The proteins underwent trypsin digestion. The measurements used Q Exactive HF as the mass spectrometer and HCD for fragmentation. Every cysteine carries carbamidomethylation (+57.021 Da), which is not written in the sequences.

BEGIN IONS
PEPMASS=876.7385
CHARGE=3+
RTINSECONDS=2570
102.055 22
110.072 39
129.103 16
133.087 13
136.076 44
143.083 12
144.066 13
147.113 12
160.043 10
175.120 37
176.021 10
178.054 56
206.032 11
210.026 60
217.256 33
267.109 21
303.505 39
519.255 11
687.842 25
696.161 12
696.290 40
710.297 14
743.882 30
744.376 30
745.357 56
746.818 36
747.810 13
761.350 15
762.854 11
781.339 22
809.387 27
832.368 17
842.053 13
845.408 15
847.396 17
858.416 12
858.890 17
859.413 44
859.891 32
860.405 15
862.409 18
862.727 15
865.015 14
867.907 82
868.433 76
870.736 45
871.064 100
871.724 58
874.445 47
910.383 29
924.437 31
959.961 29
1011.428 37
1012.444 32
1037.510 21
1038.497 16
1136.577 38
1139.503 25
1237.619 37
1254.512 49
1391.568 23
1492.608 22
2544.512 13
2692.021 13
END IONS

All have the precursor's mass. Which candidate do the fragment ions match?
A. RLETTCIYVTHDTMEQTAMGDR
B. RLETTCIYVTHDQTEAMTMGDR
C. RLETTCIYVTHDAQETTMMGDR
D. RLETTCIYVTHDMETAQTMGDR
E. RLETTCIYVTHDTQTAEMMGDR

B fits best. Number of matched b and y ions: 15 for A, 22 for B, 17 for C, 15 for D and 16 for E.

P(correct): 99%
Assignments: 102.06 is E immonium, 110.07 is H immonium, 136.08 is Y immonium, 175.12 is y1, 519.26 is b8^2+, 687.84 is b11^2+, 696.29 is y12^2+, 710.30 is y6, 745.36 is b12^2+, 746.82 is y13^2+, 761.35 is b6, 781.34 is y7, 809.39 is b13^2+, 870.74 is precursor-H2O^3+, 871.06 is precursor-NH3^3+, 874.45 is b7, 910.38 is y8, 924.44 is b15^2+, 959.96 is b16^2+, 1011.43 is y9, 1037.51 is b8, 1136.58 is b9, 1139.50 is y10, 1237.62 is b10, 1254.51 is y11, 1391.57 is y12, 1492.61 is y13